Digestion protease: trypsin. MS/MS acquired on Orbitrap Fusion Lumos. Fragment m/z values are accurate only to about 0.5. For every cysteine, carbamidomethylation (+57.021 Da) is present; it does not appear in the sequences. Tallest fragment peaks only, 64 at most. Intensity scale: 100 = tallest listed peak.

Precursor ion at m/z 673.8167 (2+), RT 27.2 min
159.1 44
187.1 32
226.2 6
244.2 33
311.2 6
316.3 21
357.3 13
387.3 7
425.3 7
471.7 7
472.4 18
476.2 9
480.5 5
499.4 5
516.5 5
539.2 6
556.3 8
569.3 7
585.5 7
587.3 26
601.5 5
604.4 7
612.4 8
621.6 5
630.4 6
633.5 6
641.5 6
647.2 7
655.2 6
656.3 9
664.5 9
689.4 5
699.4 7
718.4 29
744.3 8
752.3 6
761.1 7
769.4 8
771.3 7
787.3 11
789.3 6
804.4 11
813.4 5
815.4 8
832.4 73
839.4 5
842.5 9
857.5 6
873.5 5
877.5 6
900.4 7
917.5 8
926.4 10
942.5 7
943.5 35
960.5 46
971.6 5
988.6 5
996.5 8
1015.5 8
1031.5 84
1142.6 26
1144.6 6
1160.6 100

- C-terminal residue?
  Lysine, symbol K.

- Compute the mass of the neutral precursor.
  Multiplying (m/z − 1.00728) by 2 gives a neutral mass of 1345.619 Da.

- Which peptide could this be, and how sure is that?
  SVEAQNMDDLPK
Chance of being right: 0.99

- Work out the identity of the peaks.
  159.1 is a2; 187.1 is b2; 226.2 is y2-H2O; 244.2 is y2; 316.3 is b3; 357.3 is y3; 387.3 is b4; 472.4 is y4; 516.5 is y9++; 569.3 is y5-H2O; 587.3 is y5; 612.4 is b6-NH3; 630.4 is y11++; 718.4 is y6; 815.4 is y7-NH3; 832.4 is y7; 857.5 is b8-H2O; 942.5 is y8-H2O; 943.5 is y8-NH3; 960.5 is y8; 1031.5 is y9; 1142.6 is y10-H2O; 1160.6 is y10

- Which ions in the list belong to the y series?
  y2, y3, y4, y5, y6, y7, y8, y9, y10 and y11.

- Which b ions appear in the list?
  b2, b3 and b4.

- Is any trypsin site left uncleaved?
  There are none.

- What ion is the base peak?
  The peak at m/z 1160.6 is assigned to y10, which represents the last 10 residues (EAQNMDDLPK), charge 1+.